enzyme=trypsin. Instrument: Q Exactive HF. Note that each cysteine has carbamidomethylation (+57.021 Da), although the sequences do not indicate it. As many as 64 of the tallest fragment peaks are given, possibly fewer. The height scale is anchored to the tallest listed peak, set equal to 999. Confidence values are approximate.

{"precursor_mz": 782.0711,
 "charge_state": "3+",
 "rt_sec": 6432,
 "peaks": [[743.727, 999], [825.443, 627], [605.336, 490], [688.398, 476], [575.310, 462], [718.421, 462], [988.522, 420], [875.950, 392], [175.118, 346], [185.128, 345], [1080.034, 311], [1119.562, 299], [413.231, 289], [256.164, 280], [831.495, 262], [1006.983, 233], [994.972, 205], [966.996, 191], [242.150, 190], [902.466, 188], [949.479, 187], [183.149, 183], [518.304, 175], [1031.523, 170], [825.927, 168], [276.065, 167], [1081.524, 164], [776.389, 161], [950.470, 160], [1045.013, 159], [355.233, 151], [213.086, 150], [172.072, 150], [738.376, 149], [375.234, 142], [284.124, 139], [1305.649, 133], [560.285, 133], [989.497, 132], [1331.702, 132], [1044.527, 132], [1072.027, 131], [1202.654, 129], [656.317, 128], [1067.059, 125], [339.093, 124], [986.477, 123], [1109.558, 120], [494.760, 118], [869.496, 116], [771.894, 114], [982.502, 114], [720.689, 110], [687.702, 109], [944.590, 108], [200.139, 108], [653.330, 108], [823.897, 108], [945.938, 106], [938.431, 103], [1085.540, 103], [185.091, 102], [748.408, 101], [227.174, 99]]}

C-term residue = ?
R, arginine.

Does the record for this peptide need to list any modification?
No modifications to list.

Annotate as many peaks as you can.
{"y1": 175.118, "a2": 185.091, "b2": 213.086, "b3": 284.124, "y3": 375.234, "y7++": 413.231, "y8++": 494.760, "y9++": 560.285, "y5": 575.310, "y11++": 653.330, "y6": 688.398, "y19+++": 743.727, "precursor-NH3+++": 776.389, "y7": 825.443, "y15++": 902.466, "y16++": 966.996, "y8": 988.522, "b19++": 1085.540, "b10-NH3": 1109.558, "y9": 1119.562, "y11": 1305.649}

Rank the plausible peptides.
DPAKEKELQSVMYHLAESLR
Posterior probability: 99%